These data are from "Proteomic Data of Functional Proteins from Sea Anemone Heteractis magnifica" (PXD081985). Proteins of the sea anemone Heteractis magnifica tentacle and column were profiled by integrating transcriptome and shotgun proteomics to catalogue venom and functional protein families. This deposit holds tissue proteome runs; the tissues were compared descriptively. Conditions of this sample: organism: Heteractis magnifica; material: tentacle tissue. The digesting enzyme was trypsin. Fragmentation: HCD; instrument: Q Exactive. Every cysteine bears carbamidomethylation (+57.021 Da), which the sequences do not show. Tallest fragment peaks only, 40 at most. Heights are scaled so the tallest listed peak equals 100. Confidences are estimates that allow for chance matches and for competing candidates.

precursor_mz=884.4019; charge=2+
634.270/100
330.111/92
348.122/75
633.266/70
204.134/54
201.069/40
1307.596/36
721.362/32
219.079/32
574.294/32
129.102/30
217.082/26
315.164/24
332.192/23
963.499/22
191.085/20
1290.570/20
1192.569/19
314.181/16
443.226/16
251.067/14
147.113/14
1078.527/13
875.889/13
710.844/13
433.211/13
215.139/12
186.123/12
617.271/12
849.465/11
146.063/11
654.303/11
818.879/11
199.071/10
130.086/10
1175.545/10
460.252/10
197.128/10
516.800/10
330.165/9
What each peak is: {"147.11": "y1", "204.13": "y2", "332.19": "y3", "460.25": "y4", "574.29": "y5", "721.36": "y6", "849.47": "y7", "963.50": "y8", "1078.53": "y9", "1192.57": "y10", "1307.60": "y11", "654.30": "y11(2+)", "710.84": "y12(2+)", "348.12": "b3", "129.10": "y1-H2O", "130.09": "y1-NH3", "186.12": "y2-H2O", "314.18": "y3-H2O", "315.16": "y3-NH3", "443.23": "y4-NH3", "1175.55": "y10-NH3", "1290.57": "y11-NH3", "330.11": "b3-H2O", "875.89": "precursor-NH3(2+)"}
Putative peptide: M[+15.9949]GE[+14.0157]IDNDNKFNQQGK [0.55]
Measured neutral mass: 1766.789 Da